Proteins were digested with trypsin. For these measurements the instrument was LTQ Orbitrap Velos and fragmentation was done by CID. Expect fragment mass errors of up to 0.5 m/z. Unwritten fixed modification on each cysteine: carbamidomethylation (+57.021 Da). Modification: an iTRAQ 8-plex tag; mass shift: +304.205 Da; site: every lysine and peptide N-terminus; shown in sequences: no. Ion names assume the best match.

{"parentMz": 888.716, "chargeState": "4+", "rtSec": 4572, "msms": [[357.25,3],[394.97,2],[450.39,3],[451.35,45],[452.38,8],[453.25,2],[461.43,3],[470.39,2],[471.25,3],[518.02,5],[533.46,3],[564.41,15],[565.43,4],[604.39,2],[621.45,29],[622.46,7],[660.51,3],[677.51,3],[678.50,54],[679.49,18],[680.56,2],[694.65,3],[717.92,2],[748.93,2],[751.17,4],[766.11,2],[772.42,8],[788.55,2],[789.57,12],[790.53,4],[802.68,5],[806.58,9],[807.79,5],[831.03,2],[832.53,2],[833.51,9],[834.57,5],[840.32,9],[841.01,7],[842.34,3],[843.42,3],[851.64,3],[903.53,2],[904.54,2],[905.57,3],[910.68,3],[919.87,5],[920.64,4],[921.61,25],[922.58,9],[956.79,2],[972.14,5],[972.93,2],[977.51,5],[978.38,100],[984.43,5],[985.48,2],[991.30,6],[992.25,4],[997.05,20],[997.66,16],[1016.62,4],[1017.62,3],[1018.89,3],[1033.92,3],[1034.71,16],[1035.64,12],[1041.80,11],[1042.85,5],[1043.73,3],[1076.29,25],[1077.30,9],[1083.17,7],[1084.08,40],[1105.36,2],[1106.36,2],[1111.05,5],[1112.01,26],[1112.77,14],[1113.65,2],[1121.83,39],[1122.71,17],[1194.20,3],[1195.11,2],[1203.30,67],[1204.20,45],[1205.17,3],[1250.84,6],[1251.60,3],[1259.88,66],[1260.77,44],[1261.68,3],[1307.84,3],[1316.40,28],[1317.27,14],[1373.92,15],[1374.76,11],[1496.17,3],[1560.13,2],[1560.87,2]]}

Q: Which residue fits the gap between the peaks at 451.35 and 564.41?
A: The residue mass of leucine or isoleucine (L/I) is 113.08, which matches the gap of 113.06.

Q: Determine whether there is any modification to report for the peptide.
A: Nope.

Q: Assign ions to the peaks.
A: y(1) 451.35, y(2) 564.41, y(3) 621.45, y(4) 678.50, y(5) 806.58, y(6) 921.61, y(7) 1034.71, y(16)^2 1083.17, b(2) 533.46, b(5) 833.51, b(16)^2 1041.80, b(17)^2 1121.83, b(18)^2 1203.30, b(19)^2 1259.88, b(20)^2 1316.40, b(21)^2 1373.92, y(4)-18 660.51, y(5)-18 788.55, y(5)-17 789.57, y(6)-18 903.53, y(6)-17 904.54, y(7)-18 1016.62, y(1) iso1 452.38, y(2) iso1 565.43, y(3) iso1 622.46, y(4) iso1 679.49, y(5)-17 iso1 790.53, b(5) iso1 834.57, y(6) iso1 922.58, y(7) iso1 1035.64

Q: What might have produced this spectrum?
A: EVATQPLTQDLLSHEDCYILDQGGLK
Reliability: high, 99%